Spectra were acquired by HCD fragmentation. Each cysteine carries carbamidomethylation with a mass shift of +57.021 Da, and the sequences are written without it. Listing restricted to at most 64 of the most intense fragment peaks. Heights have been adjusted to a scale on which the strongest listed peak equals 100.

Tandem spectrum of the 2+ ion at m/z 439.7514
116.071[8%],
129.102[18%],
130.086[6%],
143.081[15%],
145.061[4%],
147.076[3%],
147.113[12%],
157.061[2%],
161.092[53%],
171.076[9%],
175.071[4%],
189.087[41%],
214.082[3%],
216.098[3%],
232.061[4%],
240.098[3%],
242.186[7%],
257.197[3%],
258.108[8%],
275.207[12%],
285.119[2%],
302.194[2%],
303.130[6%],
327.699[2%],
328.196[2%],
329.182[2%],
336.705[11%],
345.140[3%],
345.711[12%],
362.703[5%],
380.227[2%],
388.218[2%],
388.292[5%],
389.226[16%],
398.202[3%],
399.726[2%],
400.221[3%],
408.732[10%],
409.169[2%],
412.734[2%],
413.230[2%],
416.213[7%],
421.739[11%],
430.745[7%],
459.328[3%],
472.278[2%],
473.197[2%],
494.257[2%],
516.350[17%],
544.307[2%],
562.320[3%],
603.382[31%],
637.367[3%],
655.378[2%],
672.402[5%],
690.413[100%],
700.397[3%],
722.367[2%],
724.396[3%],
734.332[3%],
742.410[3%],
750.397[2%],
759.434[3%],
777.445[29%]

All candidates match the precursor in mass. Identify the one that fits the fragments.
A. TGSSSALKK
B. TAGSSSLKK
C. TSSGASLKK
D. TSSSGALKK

D, namely TSSSGALKK.

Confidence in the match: high, 99%
Peak labels:
- 147.113: y1
- 275.207: y2
- 388.292: y3
- 459.328: y4
- 516.350: y5
- 603.382: y6
- 302.194: y6(2+)
- 690.413: y7
- 345.711: y7(2+)
- 777.445: y8
- 389.226: y8(2+)
- 189.087: b2
- 129.102: y1-H2O
- 130.086: y1-NH3
- 257.197: y2-H2O
- 672.402: y7-H2O
- 336.705: y7-H2O(2+)
- 759.434: y8-H2O
- 171.076: b2-H2O
- 258.108: b3-H2O
- 345.140: b4-H2O
- 473.197: b6-H2O
- 161.092: a2
- 430.745: precursor-H2O(2+)
- 145.061: internal-SG
- 147.076: internal-SS-CO
- 157.061: internal-SS-H2O
- 175.071: internal-SS
- 216.098: internal-SGA
- 242.186: internal-LK
- 303.130: internal-SSGA
- 329.182: internal-SGAL